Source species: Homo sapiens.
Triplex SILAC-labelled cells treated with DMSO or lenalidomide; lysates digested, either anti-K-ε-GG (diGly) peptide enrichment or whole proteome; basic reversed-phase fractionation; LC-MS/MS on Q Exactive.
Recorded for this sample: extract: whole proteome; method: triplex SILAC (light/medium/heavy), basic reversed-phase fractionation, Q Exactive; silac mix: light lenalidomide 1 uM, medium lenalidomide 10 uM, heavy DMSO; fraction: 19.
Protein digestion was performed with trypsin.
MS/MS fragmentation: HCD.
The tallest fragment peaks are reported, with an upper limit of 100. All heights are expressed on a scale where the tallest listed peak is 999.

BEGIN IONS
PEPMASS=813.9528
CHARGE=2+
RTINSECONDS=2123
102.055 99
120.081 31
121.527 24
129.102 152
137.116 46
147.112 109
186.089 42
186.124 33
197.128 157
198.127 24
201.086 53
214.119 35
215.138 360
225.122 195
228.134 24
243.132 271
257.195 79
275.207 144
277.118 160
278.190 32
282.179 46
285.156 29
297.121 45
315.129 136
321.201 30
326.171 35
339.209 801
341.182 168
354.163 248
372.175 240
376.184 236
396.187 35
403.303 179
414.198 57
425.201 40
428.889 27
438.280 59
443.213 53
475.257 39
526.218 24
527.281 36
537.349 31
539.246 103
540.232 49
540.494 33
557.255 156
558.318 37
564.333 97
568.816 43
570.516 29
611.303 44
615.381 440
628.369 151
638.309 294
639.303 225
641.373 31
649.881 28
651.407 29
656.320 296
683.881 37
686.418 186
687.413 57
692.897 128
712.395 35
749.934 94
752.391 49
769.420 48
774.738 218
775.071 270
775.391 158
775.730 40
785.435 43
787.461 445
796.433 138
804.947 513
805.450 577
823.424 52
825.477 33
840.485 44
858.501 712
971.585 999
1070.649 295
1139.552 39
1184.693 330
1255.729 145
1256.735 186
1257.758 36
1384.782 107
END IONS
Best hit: ELEANVLATAPDKKK
Confidence in the match: high
Other candidates: none
Mods: none
Elemental formula: C71H123N19O24
Calculated monoisotopic mass: 1625.8988 Da
Explained intensity: 72%
Species: Homo sapiens
Observed mass: 1625.891 Da
Order not shown by the fragments: E1-L2, P11-D12
Assigned peaks:
  102.055 a1
  129.102 y1-H2O
  147.112 y1
  186.124 internal NV-CO
  201.086 internal EA
  214.119 internal NV
  215.138 a2
  225.122 b2-H2O
  243.132 b2
  257.195 y2-H2O
  275.207 y2
  285.156 internal ANV
  297.121 internal EAN-H2O
  315.129 internal EAN
  341.182 internal PDK
  354.163 b3-H2O
  372.175 b3
  403.303 y3
  414.198 internal EANV
  425.201 b4-H2O
  443.213 b4
  539.246 b5-H2O
  540.232 b5-NH3
  557.255 b5
  615.381 y5
  628.369 y12^2+
  638.309 b6-H2O
  639.303 b6-NH3
  656.320 b6
  683.881 y13-H2O^2+
  686.418 y6
  692.897 y13^2+
  787.461 y7
  804.947 precursor-H2O^2+
  805.450 precursor-NH3^2+
  823.424 b8-NH3
  840.485 y8-H2O
  858.501 y8
  971.585 y9
  1070.649 y10
  1184.693 y11
  1255.729 y12
  1256.735 y12 isotope
  1384.782 y13